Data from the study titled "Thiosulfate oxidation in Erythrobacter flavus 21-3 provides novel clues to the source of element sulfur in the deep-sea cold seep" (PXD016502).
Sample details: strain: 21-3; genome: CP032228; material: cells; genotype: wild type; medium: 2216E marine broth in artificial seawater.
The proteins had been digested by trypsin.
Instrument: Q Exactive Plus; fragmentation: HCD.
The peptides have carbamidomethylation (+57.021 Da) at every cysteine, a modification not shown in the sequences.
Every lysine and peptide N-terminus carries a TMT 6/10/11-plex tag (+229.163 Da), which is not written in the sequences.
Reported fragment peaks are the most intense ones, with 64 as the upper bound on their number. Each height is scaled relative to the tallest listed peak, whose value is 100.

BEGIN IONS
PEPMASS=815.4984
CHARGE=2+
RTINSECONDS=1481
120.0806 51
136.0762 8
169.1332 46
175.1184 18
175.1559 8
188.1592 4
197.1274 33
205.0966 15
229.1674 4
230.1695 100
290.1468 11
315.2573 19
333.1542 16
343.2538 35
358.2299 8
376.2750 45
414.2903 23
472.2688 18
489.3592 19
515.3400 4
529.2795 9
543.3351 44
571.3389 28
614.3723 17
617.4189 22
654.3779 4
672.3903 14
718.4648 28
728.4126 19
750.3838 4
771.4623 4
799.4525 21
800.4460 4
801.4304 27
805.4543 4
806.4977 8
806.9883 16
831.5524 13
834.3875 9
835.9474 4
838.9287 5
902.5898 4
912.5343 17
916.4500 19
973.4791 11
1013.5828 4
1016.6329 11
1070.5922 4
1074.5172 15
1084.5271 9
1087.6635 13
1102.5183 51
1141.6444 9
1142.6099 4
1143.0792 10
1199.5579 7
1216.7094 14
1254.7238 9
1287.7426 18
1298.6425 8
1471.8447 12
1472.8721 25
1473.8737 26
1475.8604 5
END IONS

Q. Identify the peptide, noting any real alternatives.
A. LAEANALTGALK
ID confidence: almost certain, 99%

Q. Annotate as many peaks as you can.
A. tag ion (230.1695), a1 (315.2573), b1 (343.2538), y1 (376.2750), b2 (414.2903), y2 (489.3592), a3 (515.3400), b3 (543.3351), b4 (614.3723), y4 (617.4189), y5 (718.4648), b5 (728.4126), b6 (799.4525), precursor-H2O++ (806.4977), precursor-NH3++ (806.9883), y6 (831.5524), y7 (902.5898), b7 (912.5343), b8 (1013.5828), y8 (1016.6329), b9 (1070.5922), y9 (1087.6635), b10 (1141.6444), y10 (1216.7094), b11 (1254.7238), y11 (1287.7426)

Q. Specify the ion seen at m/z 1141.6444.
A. It is b10 at m/z 1141.6444: the first 10 residues (LAEANALTGA), charge 1+.

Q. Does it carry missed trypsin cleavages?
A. Missed cleavages: none.

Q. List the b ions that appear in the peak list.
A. b1, b2, b3, b4, b5, b6, b7, b8, b9, b10 and b11.